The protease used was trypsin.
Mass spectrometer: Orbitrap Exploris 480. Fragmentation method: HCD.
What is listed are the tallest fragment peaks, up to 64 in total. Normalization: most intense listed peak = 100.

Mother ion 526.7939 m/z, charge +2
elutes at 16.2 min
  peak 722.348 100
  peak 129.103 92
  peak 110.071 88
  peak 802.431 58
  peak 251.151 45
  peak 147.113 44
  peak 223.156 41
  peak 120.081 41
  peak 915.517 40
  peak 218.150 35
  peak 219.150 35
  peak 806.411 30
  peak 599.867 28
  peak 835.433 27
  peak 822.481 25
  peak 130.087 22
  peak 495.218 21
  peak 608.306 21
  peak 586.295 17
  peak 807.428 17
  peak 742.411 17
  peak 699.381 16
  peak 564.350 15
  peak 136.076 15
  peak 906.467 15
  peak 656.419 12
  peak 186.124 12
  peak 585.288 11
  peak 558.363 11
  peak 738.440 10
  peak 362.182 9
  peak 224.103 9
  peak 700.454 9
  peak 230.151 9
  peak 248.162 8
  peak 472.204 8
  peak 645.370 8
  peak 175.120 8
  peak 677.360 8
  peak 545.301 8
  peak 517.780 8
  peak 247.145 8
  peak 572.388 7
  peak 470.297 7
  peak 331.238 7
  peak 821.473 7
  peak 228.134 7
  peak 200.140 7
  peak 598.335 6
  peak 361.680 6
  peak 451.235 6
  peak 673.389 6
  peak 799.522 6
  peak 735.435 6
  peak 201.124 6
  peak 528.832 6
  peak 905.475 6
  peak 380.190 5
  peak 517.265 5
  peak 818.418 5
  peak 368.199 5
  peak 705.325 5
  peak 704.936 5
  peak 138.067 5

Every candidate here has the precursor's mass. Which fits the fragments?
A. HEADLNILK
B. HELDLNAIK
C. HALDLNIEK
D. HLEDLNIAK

(D)
Matched b and y fragment ions: 3 for A, 11 for B, 3 for C and 15 for D.

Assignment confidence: 99%
Marked peaks: {"y1 +K": 147.113, "y2 +A": 218.150, "y3 +I": 331.238, "y5 +LN": 558.363, "y6 +D": 673.389, "y7 +E": 802.431, "y8 +L": 915.517, "b2 +HL": 251.151, "b3 +E": 380.190, "b4 +D": 495.218, "b5 +L": 608.306, "b6 +N": 722.348, "b6^2": 361.680, "b7 +I": 835.433, "b8 +A": 906.467, "y1-H2O": 129.103, "y1-NH3": 130.087, "y2-H2O": 200.140, "y2-NH3": 201.124, "b3-H2O": 362.182, "b6-NH3": 705.325, "a2": 223.156, "LN internal": 228.134, "EDLN internal": 472.204, "imm. H": 110.071}